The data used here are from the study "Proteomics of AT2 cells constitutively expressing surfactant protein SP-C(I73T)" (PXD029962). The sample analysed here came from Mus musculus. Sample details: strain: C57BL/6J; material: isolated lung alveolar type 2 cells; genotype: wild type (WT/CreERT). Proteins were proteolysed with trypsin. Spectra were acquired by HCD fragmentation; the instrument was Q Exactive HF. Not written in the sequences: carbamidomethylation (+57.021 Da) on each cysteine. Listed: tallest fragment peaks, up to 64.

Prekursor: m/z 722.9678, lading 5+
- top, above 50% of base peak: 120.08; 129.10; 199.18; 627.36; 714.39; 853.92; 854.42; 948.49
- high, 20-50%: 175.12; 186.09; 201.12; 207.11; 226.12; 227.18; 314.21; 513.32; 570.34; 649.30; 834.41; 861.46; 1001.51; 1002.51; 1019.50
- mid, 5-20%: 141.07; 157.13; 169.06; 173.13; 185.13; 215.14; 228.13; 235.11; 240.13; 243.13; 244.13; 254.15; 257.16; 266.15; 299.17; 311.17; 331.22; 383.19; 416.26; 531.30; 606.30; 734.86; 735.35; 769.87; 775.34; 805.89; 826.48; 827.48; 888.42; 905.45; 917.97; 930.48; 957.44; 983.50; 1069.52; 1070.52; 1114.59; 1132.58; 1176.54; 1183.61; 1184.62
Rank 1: ANLEAFTADKDIAITSDKPAAAVGMAGSFTDAERR
Probability: 0.90
Mods: none; Molecular formula: C154H248N44O54S; Monoisotopic mass: 3609.7733 Da; Bonds covered: 11 of 34; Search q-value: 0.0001; Species: Mus musculus
Peak assignments: {"y(1) +R": 175.12, "y(2) +R": 331.22, "y(4) +AE": 531.30, "y(4)++": 266.15, "y(12)++": 649.30, "y(15)++ +AAV": 769.87, "y(17)++ +PA": 853.92, "y(18)++ +K": 917.97, "y(21)++ +TSD": 1069.52, "b(2) +AN": 186.09, "b(3) +L": 299.17, "b(19)++": 1001.51, "b(2)-NH3": 169.06, "int(AVG)": 228.13, "int(PAA)": 240.13, "int(PAAA)": 311.17, "imm. F": 120.08, "y(17)++ M+1": 854.42}
Probable second peptide in the scan: SLLINAVEASCIR/2 at m/z 723.40, with b(2) 201.12, b(3) 314.21, y(5) 606.30, y(6) 735.35, y(7) 834.41, y(8) 905.45, y(9) 1019.50, y(10) 1132.58